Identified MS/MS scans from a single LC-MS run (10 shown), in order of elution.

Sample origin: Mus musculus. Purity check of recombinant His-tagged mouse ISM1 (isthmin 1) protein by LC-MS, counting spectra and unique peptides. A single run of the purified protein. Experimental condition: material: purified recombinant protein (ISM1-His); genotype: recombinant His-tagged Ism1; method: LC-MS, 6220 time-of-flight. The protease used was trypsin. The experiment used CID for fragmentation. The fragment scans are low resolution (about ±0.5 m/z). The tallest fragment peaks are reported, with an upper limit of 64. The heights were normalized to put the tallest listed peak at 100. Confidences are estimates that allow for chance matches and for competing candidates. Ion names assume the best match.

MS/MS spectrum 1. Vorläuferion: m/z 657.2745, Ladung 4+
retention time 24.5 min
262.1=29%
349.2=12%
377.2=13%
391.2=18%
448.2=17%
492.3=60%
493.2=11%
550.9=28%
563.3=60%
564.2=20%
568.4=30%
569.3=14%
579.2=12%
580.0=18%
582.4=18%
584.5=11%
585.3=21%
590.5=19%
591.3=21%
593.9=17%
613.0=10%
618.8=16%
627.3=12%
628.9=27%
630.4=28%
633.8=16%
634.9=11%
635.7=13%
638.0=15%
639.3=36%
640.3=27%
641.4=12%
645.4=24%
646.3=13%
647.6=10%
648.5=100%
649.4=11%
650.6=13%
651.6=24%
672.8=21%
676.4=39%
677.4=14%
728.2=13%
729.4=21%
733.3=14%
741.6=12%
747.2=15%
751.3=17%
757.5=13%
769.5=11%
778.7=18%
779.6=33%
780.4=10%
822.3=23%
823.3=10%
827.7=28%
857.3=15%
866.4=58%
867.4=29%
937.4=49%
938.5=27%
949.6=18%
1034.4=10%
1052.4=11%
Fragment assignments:
779.6 → y19^3
262.1 → a2
729.4 → y6
582.4 → y5
949.6 → b15^2
857.3 → b7
728.2 → b6
377.2 → a3
757.5 → y12^2
769.5 → b12^2
Candidate: DC[+71.0371]DHADEQKC[+71.0371]YSC[+71.0371]GEFGHIQK
Probability correct: 90%
Taxon: Mus musculus

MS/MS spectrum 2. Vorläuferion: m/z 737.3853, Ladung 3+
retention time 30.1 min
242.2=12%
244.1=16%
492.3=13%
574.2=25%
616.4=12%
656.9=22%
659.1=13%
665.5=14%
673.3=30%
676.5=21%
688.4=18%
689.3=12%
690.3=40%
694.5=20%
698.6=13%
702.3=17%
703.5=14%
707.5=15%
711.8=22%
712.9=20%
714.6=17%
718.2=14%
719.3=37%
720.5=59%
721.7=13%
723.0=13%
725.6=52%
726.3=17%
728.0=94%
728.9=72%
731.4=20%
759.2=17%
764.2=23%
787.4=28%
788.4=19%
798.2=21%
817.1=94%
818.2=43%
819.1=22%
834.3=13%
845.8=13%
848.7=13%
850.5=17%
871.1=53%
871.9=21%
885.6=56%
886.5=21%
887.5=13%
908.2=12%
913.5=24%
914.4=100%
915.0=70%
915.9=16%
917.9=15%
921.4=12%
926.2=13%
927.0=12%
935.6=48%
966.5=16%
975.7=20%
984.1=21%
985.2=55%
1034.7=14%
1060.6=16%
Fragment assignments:
985.2 → y18^2
871.1 → y16^2
935.6 → b9 or y17^2
690.3 → y19^3
673.3 → y6
787.4 → y7
574.2 → y5
984.1 → b19^2
731.4 → p-H2O^3
694.5 → b7
759.2 → y14^2
244.1 → y2
1060.6 → y9
1034.7 → y19^2
242.2 → b3
Candidate: AAVVESHKLGGTC[+71.0371]VNVGC[+71.0371]VPK
Probability correct: 90%
Taxon: Mus musculus

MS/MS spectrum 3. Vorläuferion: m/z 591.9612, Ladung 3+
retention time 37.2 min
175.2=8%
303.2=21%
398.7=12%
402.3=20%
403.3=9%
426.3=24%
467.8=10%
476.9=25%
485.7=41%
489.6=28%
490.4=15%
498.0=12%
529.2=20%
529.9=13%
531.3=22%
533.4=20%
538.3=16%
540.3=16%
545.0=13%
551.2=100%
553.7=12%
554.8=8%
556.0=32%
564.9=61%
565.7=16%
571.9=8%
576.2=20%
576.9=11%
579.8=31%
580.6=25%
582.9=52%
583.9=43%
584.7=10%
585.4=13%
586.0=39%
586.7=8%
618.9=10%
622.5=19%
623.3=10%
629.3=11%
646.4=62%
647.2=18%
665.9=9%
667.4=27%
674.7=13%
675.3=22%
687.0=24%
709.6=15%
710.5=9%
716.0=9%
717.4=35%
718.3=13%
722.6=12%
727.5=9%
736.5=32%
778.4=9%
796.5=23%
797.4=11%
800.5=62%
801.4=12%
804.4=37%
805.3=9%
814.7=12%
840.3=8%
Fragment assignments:
800.5 → b14^2
646.4 → y5
564.9 → b10^2
485.7 → b8^2
586.0 → p-H2O^3
804.4 → y7
717.4 → y6
556.0 → b10-H2O^2
736.5 → b13^2
687.0 → b12^2
426.3 → b4
796.5 → b7
531.3 → y4
303.2 → y2
402.3 → y3
533.4 → y9^2
529.2 → b9^2
622.5 → b11^2
647.2 → y5 M+1
718.3 → y6 M+1
398.7 → b7^2
629.3 → y5-NH3
797.4 → b7 M+1
778.4 → b7-H2O
805.3 → y7 M+1
175.2 → y1
Candidate: VRGLPWSC[+71.0371]SADEVQR
Probability correct: 90%
Taxon: Mus musculus

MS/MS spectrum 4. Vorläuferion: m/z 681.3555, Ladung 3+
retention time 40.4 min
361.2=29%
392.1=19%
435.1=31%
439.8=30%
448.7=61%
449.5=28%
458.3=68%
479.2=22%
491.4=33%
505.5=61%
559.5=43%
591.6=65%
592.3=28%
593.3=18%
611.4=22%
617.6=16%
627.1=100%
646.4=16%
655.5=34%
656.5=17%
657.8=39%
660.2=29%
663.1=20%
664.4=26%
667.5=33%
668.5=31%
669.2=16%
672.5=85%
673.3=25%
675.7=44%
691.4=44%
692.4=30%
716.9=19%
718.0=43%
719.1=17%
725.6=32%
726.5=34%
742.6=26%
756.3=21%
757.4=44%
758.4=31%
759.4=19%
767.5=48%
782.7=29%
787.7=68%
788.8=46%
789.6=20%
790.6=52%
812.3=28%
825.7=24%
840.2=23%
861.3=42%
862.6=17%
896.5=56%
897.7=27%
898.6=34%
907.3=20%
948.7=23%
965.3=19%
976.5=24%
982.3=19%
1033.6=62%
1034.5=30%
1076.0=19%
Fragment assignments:
627.1 → b11^2
672.5 → b5
591.6 → b10^2
1033.6 → y10
505.5 → b8^2
896.5 → b7
790.6 → y7
675.7 → p-H2O^3
691.4 → y6
559.5 → b4
861.3 → y8
1034.5 → y10 M+1
782.7 → b14^2
592.3 → y5
897.7 → b7 M+1
742.6 → y14^2
673.3 → b5 M+1
976.5 → y9
948.7 → b17^2
479.2 → y4
392.1 → y3
965.3 → y17^2
Candidate: IC[+71.0371]RDLSHIGDAVVISC[+71.0371]AK
Probability correct: 90%
Taxon: Mus musculus

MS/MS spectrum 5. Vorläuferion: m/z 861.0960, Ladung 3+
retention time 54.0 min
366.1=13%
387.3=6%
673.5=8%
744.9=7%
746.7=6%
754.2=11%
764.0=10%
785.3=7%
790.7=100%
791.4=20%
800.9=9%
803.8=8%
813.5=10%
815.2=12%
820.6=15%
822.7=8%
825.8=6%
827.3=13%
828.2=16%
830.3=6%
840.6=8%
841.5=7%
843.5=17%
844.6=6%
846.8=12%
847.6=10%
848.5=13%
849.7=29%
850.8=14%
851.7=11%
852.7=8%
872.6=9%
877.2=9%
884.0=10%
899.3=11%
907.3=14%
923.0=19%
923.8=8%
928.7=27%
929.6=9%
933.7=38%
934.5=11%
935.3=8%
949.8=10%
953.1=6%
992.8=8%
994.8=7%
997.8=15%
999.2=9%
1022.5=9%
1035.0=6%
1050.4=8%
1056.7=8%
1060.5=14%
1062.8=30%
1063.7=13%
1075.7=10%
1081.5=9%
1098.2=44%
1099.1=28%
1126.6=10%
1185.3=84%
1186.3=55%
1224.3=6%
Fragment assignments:
790.7 → y19^3
1185.3 → y19^2
1098.2 → y18^2
933.7 → y15^2
1062.8 → y17^2
928.7 → y8
827.3 → b13^2
754.2 → b12^2
813.5 → b7 or y7-H2O
1075.7 → y9
929.6 → y8 M+1
803.8 → y13^2
744.9 → b12-H2O^2
387.3 → b3
Candidate: VIC[+71.0371]AEEPYIC[+71.0371]KDFPETNNILK
Probability correct: 90%
Taxon: Mus musculus

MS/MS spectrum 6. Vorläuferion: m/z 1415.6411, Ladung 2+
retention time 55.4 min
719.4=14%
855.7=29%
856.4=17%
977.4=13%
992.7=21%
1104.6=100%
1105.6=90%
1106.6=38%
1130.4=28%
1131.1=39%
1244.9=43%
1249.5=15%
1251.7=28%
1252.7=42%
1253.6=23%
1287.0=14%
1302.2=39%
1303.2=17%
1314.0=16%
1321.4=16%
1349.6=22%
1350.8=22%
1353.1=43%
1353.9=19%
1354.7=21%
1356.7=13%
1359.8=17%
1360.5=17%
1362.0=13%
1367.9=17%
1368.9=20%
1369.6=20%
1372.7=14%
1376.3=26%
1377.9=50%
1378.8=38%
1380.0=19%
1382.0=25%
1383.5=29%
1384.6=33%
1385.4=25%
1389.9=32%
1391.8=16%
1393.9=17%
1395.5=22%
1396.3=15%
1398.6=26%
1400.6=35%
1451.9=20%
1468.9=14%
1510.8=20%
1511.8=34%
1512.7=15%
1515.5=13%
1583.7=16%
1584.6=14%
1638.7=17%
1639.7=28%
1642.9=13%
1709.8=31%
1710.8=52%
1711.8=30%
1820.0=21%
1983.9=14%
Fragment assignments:
1104.6 → y9
1709.8 → y16
855.7 → y16^2
1130.4 → y21^2
1251.7 → y10
1510.8 → y13
1638.7 → y15
1249.5 → b12
719.4 → b6
Candidate: [+42.0106]-ADDLDFETGDAGASATFPMQC[+71.0371]SALRK
Probability correct: 90%

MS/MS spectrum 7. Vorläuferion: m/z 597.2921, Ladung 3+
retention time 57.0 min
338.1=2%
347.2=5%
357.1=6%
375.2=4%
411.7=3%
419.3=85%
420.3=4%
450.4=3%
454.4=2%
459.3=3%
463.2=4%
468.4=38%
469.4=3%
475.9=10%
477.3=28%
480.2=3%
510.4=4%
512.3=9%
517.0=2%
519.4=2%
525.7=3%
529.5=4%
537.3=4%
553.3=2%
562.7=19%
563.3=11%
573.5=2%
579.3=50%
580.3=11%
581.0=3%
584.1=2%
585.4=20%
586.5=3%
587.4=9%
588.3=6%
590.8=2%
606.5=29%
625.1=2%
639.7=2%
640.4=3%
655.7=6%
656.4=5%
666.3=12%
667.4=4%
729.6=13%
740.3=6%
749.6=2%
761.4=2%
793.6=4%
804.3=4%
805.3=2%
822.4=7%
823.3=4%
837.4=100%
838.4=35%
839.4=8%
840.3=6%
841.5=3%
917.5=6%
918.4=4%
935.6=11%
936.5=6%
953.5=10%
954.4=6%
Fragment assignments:
837.4 → y6
419.3 → y6^2
579.3 → b5
468.4 → b9-H2O^2
838.4 → y6 M+1
606.5 → y10^2
477.3 → b9^2
562.7 → y9^2
729.6 → y12^2
666.3 → b6
580.3 → b5 M+1
953.5 → b9
475.9 → y7^2
512.3 → y3
822.4 → b8-H2O
954.4 → b9 M+1
740.3 → y5
463.2 → b4-NH3
667.4 → b6 M+1
480.2 → b4
338.1 → y2
519.4 → y8^2
Candidate: GFQFVSSSLPDIC[+71.0371]YR
Probability correct: 90%
Taxon: Mus musculus

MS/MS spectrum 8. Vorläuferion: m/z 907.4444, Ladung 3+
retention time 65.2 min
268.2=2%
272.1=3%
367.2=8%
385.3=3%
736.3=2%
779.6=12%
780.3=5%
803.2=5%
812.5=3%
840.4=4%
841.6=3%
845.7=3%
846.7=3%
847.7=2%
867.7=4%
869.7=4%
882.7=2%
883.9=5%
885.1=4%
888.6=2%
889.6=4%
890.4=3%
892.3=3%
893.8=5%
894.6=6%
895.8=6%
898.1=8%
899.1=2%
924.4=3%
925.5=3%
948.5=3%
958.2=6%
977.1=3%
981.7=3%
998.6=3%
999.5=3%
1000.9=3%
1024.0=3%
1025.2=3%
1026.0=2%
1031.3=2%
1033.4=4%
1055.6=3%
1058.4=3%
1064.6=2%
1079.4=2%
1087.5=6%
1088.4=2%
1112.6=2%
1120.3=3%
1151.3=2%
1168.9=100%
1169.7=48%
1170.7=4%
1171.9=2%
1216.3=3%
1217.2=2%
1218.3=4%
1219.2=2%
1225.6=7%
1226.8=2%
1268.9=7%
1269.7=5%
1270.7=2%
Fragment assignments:
1168.9 → y20^2
779.6 → y20^3
367.2 → b4-H2O
1218.3 → y21^2
272.1 → y2
385.3 → b4
1120.3 → y19^2
1055.6 → y18^2
268.2 → b3-H2O
1064.6 → b10-NH3
1079.4 → y9
Candidate: ALTVPELTQQVFDAKNMMAAC[+71.0371]DPR
Probability correct: 90%
Taxon: Mus musculus

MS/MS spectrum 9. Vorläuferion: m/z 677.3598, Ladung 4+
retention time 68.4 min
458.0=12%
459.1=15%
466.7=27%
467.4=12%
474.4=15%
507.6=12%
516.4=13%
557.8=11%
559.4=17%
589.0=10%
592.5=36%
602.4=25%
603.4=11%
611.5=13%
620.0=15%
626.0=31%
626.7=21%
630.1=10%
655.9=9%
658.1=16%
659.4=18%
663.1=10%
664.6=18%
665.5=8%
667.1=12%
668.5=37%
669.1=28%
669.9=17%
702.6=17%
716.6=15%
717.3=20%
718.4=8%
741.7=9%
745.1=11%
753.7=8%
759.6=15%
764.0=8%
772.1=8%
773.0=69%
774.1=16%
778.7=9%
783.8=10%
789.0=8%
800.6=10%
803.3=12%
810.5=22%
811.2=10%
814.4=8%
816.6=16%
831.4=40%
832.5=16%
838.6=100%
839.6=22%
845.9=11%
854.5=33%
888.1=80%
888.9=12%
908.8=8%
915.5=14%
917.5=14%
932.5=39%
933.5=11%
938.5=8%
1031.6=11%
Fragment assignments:
838.6 → b16^2
888.1 → b17^2
773.0 → b15^2
831.4 → y8
932.5 → y9
592.5 → b17^3
854.5 → b25^3
626.0 → b18^3
602.4 → y6
717.3 → y7
832.5 → y8 M+1
474.4 → y4
716.6 → b14^2
1031.6 → y10
933.5 → y9 M+1
603.4 → y6 M+1
938.5 → b18^2
718.4 → y7 M+1
Candidate: GM(+15.99)DKILLSSGRDAALMVTNDGATILK
Probability correct: 95%
Chemical formula: C114H200N32O39S2; Error: +0.3 ppm; Taxon: Mus musculus; Residues whose order the peaks leave open: G1-A14, G21-A22, T23-L25

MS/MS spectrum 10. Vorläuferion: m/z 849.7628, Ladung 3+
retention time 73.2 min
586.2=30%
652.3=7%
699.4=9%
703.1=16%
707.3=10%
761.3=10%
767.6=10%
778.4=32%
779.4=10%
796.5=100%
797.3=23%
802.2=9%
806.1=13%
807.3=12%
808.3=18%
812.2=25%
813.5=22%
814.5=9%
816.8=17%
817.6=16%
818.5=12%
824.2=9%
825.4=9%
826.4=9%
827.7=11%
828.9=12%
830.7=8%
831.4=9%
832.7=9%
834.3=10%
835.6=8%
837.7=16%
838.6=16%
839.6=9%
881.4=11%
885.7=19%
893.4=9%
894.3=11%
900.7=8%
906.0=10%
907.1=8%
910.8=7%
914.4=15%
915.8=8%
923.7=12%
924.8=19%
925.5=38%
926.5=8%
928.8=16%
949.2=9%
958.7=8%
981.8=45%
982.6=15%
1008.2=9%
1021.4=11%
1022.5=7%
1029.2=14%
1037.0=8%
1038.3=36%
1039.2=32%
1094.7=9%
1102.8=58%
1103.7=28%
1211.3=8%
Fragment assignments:
1102.8 → y18^2
981.8 → y16^2
1038.3 → y17^2
778.4 → y6
885.7 → b16^2
816.8 → y13^2
703.1 → y11^2
1021.4 → y8
881.4 → y14^2
767.6 → y12^2
779.4 → y6 M+1
707.3 → y5
893.4 → y7
699.4 → b7
1022.5 → y8 M+1
Candidate: GASKEILSEVERNLQDAMQVC[+71.0371]R
Probability correct: 90%
Taxon: Mus musculus